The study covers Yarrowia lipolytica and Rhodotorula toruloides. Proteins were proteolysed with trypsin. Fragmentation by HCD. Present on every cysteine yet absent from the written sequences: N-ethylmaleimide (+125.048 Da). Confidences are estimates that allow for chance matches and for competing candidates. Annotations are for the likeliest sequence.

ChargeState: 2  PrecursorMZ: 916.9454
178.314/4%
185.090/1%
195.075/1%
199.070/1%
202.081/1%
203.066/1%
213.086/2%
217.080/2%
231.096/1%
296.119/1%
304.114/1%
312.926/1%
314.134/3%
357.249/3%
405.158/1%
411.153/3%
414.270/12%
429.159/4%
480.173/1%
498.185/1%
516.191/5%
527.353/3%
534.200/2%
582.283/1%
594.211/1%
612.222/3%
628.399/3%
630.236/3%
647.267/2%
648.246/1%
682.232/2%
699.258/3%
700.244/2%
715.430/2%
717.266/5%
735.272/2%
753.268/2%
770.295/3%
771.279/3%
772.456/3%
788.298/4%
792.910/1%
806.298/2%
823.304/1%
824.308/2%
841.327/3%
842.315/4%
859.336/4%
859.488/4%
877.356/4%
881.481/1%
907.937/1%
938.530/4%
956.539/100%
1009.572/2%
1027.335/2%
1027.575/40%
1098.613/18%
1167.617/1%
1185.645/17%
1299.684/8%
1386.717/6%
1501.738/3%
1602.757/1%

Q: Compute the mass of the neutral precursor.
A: The expression (m/z − 1.00728) × 2 evaluates to 1831.876 Da.

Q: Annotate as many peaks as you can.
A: y3 +PLK 357.249 | y4 +G 414.270 | y5 +L 527.353 | y6 +T 628.399 | y7 +S 715.430 | y8 +G 772.456 | y9 +S 859.488 | y10 +P 956.539 | y11 +A 1027.575 | y12 +A 1098.613 | y13 +S 1185.645 | y14 +N 1299.684 | y15 +S 1386.717 | y16 +D 1501.738 | b2 +ET 231.096 | b5 +TDS 534.200 | b6 +N 648.246 | b7 +S 735.272 | b9 +AA 877.356 | y10-H2O 938.530 | y11-H2O 1009.572 | b2-H2O 213.086 | b3-H2O 314.134 | b4-H2O 429.159 | b5-H2O 516.191 | b6-H2O 630.236 | b7-H2O 717.266 | b8-H2O 788.298 | b9-H2O 859.336 | prec-H2O++ 907.937 | PS internal 185.090 | TD-H2O internal 199.070 | SN internal 202.081 | DS internal 203.066 | TD internal 217.080 | TDS internal 304.114 | TTDS internal 405.158

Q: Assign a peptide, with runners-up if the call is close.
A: {"ETTDSNSAAPSGSTLGPLK": "very strong"}

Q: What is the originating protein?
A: Exocyst complex component Sec8 (FGENESH: predicted gene_5.534, A0A0K3CDX6, Rhodotorula toruloides), residues 1075 to 1093; number of other genes with the same peptide: 1.

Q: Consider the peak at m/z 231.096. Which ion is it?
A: You are looking at b2 at m/z 231.096, which corresponds to the first 2 residues (ET), charge 1+.

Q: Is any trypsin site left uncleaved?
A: None.

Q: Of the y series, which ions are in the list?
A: y3, y4, y5, y6, y7, y8, y9, y10, y11, y12, y13, y14, y15 and y16.